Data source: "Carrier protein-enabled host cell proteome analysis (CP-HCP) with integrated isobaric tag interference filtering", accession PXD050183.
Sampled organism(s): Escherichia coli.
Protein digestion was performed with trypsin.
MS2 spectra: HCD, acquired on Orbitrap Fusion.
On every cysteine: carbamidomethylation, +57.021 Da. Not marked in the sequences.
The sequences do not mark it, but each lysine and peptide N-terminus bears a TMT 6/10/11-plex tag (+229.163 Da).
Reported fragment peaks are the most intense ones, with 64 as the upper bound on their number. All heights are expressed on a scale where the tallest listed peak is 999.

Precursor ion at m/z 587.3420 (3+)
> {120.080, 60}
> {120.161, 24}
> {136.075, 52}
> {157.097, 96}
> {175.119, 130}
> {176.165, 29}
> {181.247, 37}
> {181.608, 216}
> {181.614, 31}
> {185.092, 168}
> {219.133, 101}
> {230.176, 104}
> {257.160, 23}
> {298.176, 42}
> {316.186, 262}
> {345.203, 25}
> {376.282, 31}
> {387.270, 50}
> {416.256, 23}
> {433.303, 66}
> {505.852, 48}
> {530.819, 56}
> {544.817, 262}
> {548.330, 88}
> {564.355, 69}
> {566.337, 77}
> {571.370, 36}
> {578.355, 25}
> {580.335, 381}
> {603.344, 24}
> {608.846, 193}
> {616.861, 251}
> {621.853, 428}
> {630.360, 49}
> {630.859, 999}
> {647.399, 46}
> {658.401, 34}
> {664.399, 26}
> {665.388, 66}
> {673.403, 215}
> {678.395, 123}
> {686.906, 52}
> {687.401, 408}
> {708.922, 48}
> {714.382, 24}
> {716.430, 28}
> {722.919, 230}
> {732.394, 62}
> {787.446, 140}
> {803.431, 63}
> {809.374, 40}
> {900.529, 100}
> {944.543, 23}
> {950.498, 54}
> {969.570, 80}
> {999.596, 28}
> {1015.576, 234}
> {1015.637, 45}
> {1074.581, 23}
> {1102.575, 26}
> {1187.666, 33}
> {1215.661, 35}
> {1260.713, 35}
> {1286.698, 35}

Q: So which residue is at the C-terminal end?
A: Leucine or isoleucine, i.e. L/I.

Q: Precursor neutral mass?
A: Using (m/z − 1.00728) × 3, the mass is 1759.004 Da.

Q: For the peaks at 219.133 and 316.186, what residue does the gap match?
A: The two peaks differ by 97.053; this matches proline (P), residue mass 97.053.

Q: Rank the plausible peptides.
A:
1. WKEGEATLAPSL (secure, 99%)

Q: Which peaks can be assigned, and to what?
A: 219.133 y(2) +SL; 316.186 y(3) +P; 416.256 b(1) +W; 544.817 b(5)++; 580.335 b(6)++ +A; 1260.713 b(7) +T; 630.859 b(7)++; 687.401 b(8)++ +L; 722.919 b(9)++ +A; 298.176 y(3)-H2O; 621.853 b(7)-H2O++; 678.395 b(8)-H2O++; 157.097 internal-PS-CO; 185.092 internal-PS